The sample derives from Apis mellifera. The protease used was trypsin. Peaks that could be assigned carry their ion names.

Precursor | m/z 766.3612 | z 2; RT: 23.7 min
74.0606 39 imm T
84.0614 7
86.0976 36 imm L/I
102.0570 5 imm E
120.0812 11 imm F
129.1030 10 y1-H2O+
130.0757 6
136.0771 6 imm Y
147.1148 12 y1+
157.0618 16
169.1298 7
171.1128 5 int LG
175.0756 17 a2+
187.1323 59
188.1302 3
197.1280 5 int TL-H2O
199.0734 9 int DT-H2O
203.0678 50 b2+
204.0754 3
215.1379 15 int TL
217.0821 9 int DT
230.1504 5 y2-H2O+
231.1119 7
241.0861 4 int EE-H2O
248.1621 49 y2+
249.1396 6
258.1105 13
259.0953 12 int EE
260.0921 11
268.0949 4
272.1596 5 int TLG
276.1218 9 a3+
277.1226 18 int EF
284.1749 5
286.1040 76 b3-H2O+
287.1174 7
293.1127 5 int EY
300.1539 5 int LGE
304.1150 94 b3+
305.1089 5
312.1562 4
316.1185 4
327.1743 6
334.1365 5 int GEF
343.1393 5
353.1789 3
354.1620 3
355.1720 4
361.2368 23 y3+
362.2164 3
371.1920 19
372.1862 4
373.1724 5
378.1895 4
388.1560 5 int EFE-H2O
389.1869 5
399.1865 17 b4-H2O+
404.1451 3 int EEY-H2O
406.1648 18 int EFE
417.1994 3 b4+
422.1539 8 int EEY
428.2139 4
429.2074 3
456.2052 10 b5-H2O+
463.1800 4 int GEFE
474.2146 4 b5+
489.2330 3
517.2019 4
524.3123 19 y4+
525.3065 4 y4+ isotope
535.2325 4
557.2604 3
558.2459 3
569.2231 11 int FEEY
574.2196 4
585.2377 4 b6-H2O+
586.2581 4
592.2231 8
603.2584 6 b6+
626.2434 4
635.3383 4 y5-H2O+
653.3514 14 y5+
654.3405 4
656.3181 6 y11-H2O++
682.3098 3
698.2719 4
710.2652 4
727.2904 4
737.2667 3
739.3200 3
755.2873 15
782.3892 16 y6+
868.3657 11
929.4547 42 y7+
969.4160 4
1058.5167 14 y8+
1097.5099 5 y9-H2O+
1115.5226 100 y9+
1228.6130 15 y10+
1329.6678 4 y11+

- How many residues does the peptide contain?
  13 residues long.

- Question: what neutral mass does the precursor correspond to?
  Neutral mass: 1530.708 Da; formula: (m/z − 1.00728) × 2.

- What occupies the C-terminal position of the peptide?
  It is lysine (K).

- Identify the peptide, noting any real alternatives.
  SDTLGEFEEYITK
Confidence: very strong